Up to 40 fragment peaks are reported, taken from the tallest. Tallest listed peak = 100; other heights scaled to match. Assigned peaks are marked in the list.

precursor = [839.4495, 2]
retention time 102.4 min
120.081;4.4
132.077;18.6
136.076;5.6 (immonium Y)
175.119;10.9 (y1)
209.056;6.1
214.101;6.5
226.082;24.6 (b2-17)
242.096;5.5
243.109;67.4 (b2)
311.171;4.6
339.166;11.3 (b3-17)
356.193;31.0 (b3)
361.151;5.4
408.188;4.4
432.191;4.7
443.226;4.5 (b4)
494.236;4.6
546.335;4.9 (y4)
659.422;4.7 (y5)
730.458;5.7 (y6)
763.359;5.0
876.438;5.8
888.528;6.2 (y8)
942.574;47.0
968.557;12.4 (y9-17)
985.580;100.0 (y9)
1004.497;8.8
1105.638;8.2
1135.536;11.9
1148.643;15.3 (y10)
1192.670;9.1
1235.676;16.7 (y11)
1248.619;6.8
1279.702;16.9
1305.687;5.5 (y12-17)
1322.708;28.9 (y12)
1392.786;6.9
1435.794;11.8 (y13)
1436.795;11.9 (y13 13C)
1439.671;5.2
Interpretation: NQLSSYPSAALSK(carb)LR (confidence 90%)
Modifications: carbamylation on K13 | Theoretical neutral mass: 1676.8846 Da | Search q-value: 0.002 | Source protein: Chondroadherin (CHAD, O15335) | Position in protein: 205-219 | Precursor neutral mass: 1676.884 Da | Stretches of unproven order: N1-Q2, S8-A9, S12-L14

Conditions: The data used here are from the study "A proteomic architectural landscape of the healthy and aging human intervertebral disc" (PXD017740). The sample was prepared from Homo sapiens. Experimental condition: material: intervertebral disc; extract: 4M guanidine hydrochloride extract, tryptic peptides; fraction: high pH reversed-phase fraction 2. Digestion: trypsin. Run on Orbitrap Fusion Lumos, fragmented with HCD.